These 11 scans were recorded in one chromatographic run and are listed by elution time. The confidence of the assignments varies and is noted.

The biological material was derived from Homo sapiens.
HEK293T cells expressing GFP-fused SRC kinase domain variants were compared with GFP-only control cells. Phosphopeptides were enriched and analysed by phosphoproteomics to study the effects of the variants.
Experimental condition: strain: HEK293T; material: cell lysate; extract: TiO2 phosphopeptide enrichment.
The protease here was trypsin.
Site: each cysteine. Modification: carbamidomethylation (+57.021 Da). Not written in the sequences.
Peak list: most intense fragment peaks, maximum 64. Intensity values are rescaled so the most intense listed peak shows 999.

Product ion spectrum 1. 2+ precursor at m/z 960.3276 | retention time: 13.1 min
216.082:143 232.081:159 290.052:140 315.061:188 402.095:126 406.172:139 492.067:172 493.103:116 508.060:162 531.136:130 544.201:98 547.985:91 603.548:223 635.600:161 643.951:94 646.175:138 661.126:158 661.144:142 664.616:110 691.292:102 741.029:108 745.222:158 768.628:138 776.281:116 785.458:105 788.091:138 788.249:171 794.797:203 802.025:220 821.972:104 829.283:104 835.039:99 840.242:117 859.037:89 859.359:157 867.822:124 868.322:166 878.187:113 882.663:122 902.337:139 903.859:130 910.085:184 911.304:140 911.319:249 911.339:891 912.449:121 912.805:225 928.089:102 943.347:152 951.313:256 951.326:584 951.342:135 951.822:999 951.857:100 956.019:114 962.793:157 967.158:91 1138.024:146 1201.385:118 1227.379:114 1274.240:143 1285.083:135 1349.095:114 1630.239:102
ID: EDAEHHPDEDVDESES[Phospho]
ID confidence: 0.55
Not ruled out: EDAEHHPDEDVDES[Phospho]ES (0.35)
The peaks do not settle the modification site.
Ion assignments (best match):
951.822: precursor-NH3++
911.339: precursor-H3PO4++
951.326: precursor-H2O++
315.061: y2+
868.322: b15++ 13C
745.222: y6+
646.175: y5+
531.136: y4+
402.095: y3+
867.822: b15++
1201.385: y10+
829.283: y14-H2O++

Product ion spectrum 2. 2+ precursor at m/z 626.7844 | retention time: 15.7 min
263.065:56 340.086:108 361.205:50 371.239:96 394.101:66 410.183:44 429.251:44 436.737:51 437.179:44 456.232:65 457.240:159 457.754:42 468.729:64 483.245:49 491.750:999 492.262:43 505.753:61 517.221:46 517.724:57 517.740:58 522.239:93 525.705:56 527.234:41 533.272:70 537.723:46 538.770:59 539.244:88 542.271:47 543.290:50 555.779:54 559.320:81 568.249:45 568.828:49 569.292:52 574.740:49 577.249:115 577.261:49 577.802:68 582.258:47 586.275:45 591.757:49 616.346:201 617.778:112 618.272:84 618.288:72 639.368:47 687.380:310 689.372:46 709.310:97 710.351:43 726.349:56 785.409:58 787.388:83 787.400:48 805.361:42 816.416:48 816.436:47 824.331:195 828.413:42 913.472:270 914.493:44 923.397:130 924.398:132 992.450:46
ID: ATS[Phospho]PEAGGGGGALK
ID confidence: 0.98
Ion assignments:
491.750: y12-H3PO4++
687.380: y9+
913.472: y11+
616.346: y8+
457.240: y11++
617.778: precursor-H2O++
340.086: b3+
539.244: b6-H3PO4+
618.272: precursor-NH3++
559.320: y7+
577.802: precursor-H3PO4++
394.101: internal S[Phospho]PE
816.416: y10+
542.271: y13-H3PO4++
582.258: y13-H2O++

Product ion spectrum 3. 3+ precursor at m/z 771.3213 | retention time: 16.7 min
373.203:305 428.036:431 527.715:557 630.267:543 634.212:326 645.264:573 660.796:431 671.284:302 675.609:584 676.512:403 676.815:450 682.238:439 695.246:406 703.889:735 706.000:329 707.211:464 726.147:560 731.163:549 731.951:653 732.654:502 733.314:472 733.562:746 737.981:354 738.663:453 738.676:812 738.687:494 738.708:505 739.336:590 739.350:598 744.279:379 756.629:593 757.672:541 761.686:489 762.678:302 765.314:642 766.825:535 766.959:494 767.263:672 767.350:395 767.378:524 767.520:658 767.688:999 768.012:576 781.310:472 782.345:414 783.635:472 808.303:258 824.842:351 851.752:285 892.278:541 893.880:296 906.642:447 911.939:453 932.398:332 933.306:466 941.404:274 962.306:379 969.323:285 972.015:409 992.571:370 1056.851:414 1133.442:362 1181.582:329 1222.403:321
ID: RDSSES[Phospho]QLASTESDKPT[Phospho]TGR
ID confidence: 0.15
Not ruled out: RDSSES[Phospho]QLASTESDKPTT[Phospho]GR (0.10); RDSSES[Phospho]QLASTES[Phospho]DKPTTGR (0.05); RDSS[Phospho]ESQLASTESDKPT[Phospho]TGR (0.05)
The peaks do not settle the modification site.
Ion assignments (best match):
765.314: precursor-H2O+++
739.350: y6+
527.715: b9++
738.663: precursor-H3PO4+++
941.404: y8+

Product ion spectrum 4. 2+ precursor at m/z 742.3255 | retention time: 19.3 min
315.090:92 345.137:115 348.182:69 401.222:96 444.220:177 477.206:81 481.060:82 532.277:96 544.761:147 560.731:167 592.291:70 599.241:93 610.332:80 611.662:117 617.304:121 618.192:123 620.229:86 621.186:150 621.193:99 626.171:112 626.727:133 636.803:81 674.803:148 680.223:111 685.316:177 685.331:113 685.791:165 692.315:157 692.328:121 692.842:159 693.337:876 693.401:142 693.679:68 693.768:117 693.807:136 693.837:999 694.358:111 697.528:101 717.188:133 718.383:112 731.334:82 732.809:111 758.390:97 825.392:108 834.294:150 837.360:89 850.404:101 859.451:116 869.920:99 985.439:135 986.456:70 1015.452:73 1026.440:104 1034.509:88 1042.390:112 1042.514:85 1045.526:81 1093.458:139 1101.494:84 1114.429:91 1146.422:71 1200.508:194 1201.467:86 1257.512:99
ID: RAGELT[Phospho]EDEVER
ID confidence: 0.80
Ion assignments:
693.337: precursor-H3PO4++
532.277: y4+
837.360: b7+
1101.494: y9-H3PO4+
610.332: b6-H3PO4+

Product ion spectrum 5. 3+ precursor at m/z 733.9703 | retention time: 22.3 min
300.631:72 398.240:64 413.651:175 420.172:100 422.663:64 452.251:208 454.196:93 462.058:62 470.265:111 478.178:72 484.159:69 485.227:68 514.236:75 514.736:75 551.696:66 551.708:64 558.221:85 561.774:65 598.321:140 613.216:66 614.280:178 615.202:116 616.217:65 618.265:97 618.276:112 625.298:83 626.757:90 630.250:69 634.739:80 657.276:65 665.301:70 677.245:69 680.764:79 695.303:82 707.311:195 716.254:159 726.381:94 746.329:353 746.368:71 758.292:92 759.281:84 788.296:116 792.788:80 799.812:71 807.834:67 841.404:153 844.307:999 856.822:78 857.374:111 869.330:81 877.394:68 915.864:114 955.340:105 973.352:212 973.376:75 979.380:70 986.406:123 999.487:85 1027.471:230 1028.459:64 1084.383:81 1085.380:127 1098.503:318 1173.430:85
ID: GLAEVQQDGEAEEGATS[Phospho]DGEK
ID confidence: 0.95
Not ruled out: GLAEVQQDGEAEEGAT[Phospho]SDGEK (0.05)
The peaks do not settle the modification site.
Ion assignments (best match):
844.307: y8+
746.329: y8-H3PO4+
1098.503: b11+
1027.471: b10+
973.352: y9+
452.251: b5-H2O+
413.651: y8-H2O++
716.254: y6+
841.404: b8+
598.321: b6+
1085.380: y10-NH3+
615.202: y5+
618.276: y6-H3PO4+
470.265: b5+
955.340: y9-H2O+
726.381: b7+
1173.430: y11+
1084.383: y10-H2O+
792.788: y15-H2O++
856.822: y16-H2O++
478.178: y9-H2O++
551.696: y10++
422.663: y8++

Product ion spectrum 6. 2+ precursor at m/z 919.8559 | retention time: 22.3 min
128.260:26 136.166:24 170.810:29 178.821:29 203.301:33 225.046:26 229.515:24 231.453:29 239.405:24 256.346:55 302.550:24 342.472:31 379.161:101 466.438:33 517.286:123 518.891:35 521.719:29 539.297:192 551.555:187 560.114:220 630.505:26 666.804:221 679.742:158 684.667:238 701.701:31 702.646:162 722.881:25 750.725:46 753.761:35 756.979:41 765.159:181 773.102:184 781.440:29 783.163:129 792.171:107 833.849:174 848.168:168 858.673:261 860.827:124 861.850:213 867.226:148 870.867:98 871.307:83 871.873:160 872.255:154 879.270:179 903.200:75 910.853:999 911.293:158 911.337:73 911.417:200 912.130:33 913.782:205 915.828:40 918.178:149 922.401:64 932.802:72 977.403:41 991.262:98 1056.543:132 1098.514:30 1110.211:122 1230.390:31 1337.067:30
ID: EQY[Phospho]S[Phospho]DAPEEIRDAR
ID confidence: 0.60
Ion assignments:
910.853: precursor-H2O++
765.159: b5-H2O+
1056.543: y9+
783.163: b5+
517.286: y4+
870.867: precursor-H3PO4++
911.337: precursor-NH3++

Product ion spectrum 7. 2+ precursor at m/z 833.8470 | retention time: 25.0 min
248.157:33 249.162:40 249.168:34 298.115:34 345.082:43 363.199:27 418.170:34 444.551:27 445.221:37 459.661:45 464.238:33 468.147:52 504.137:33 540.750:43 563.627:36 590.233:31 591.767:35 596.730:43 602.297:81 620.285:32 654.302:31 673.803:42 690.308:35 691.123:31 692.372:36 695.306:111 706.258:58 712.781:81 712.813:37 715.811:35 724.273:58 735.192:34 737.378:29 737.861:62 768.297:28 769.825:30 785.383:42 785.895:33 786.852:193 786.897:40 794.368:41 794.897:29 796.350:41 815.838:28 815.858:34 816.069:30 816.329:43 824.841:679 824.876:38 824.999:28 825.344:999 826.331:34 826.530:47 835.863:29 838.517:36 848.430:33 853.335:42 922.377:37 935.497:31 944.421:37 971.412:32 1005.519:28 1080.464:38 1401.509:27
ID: EIY[Phospho]THFTCATDTK
ID confidence: 0.98
Ion assignments:
825.344: precursor-NH3++
824.841: precursor-H2O++
695.306: y6+
712.781: y11++
706.258: b5-H2O+
724.273: b5+
468.147: b3-H2O+
345.082: internal Y[Phospho]T
540.750: y9++
853.335: b6-H2O+
796.350: y7+
1080.464: y9+
248.157: y2+
464.238: y4+
1401.509: b11-H2O+

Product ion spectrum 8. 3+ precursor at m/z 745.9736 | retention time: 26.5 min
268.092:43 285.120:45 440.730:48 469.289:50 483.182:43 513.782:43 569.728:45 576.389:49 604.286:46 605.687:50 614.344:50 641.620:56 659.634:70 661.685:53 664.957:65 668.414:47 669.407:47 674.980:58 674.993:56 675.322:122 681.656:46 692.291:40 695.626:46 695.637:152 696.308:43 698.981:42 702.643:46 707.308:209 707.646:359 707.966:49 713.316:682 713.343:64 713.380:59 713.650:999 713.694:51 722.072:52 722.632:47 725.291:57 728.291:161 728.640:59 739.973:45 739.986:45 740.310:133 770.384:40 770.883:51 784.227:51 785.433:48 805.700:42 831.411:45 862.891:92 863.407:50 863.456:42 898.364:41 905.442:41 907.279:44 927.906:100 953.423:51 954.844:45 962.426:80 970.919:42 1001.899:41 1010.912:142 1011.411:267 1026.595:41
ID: SQS[Phospho]ESSDEVT[Phospho]ELDLSHGKK
ID confidence: 0.40
Not ruled out: SQS[Phospho]ESS[Phospho]DEVTELDLSHGKK (0.10); S[Phospho]QSESSDEVT[Phospho]ELDLSHGKK (0.10); S[Phospho]QSESS[Phospho]DEVTELDLSHGKK (0.05)
The peaks do not settle the modification site.
Ion assignments (best match):
713.650: precursor-H3PO4+++ 13C
713.316: precursor-H3PO4+++
1011.411: y17++ 13C
1010.912: y17++
862.891: y15++
770.883: y14-H3PO4++ 13C
469.289: y4+
669.407: y6+
604.286: y10++
285.120: b3-H3PO4+
739.973: precursor-H2O+++
513.782: y9++
1001.899: y17-H2O++
770.384: y14-H3PO4++

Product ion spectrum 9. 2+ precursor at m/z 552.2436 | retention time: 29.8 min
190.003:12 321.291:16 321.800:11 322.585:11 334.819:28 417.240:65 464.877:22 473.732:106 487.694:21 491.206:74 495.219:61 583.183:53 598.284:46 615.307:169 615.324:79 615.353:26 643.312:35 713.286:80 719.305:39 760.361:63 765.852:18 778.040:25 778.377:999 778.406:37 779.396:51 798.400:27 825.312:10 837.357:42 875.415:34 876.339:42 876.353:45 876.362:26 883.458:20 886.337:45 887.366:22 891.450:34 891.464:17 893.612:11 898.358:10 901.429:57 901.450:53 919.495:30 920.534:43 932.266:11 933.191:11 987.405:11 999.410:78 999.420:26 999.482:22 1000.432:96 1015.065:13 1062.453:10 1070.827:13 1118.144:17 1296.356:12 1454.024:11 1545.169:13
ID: NIYS[Phospho]EELR
ID confidence: 0.98
Ion assignments:
778.377: y6-H3PO4+
615.307: y5-H3PO4+
713.286: y5+
417.240: y3+
495.219: y7++
876.353: y6+
891.450: y7-H3PO4+

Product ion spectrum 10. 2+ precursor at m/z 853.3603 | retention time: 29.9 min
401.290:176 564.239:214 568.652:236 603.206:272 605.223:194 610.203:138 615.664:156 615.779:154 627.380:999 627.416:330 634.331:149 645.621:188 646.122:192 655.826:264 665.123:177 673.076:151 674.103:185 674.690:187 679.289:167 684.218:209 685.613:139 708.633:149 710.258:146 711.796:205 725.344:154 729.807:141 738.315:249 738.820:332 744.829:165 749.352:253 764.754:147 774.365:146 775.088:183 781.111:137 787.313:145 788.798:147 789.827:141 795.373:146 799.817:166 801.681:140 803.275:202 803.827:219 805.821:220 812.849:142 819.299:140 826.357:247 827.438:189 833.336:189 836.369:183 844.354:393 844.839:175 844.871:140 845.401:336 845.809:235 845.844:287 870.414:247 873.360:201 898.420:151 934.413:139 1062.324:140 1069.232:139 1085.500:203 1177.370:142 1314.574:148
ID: TEM[Oxidation]QDNTY[Phospho]PEILR
ID confidence: 0.90
Ion assignments:
627.380: y5+
844.354: precursor-H2O++
738.820: y11++ 13C
603.206: b5-H2O+
738.315: y11++
870.414: y6+
1085.500: y8+
401.290: y3+
844.839: precursor-NH3++
729.807: y11-NH3++
1062.324: b8-NH3+

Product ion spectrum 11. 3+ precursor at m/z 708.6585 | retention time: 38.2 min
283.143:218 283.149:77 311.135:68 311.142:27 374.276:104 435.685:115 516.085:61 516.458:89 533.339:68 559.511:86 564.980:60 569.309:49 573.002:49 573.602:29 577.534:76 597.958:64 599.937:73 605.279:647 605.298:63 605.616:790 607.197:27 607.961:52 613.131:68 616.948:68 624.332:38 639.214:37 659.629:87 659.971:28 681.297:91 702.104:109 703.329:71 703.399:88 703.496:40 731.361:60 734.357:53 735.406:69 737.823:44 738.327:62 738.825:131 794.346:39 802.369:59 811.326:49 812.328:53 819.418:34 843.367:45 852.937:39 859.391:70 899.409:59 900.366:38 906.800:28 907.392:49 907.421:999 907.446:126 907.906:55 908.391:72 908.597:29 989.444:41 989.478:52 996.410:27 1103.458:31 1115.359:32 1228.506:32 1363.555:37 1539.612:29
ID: FYPLEIDY[Phospho]GQDEEAVKK
ID confidence: 0.90
Ion assignments:
907.421: y15++
605.616: y15+++ 13C
605.279: y15+++
283.143: a2+
374.276: y3+
681.297: y11++
703.399: y6+
738.327: y12++ 13C
811.326: internal PLEIDY[Phospho]
737.823: y12++
989.444: b16++
1228.506: y10-H2O+
1103.458: b8-H2O+
311.142: b2+